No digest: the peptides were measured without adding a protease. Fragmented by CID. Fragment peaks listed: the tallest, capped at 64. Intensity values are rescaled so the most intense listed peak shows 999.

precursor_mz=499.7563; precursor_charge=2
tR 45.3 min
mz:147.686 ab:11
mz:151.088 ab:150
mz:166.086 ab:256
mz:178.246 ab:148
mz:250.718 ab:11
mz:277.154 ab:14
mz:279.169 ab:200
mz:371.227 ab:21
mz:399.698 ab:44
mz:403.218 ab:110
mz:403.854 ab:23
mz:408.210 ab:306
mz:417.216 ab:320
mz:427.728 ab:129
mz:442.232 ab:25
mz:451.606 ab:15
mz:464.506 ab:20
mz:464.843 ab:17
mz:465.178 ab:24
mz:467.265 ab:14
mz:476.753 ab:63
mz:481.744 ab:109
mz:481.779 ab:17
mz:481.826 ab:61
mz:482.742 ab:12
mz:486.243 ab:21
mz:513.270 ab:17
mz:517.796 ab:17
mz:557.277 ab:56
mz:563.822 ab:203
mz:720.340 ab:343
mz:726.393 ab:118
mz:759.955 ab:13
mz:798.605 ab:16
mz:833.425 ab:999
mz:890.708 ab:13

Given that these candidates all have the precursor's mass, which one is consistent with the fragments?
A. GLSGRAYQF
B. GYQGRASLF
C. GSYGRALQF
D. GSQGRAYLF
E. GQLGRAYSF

Option D. b and y ions matched: 3 for A, 5 for B, 4 for C, 11 for D and 3 for E.

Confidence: 99%
Assigned peaks:
833.425: b8
720.340: b7
417.216: b8^2
408.210: b8-H2O^2
166.086: y1
279.169: y2
427.728: y7^2
726.393: y6
557.277: b6
442.232: y3
486.243: b5
513.270: y4
277.154: internal YL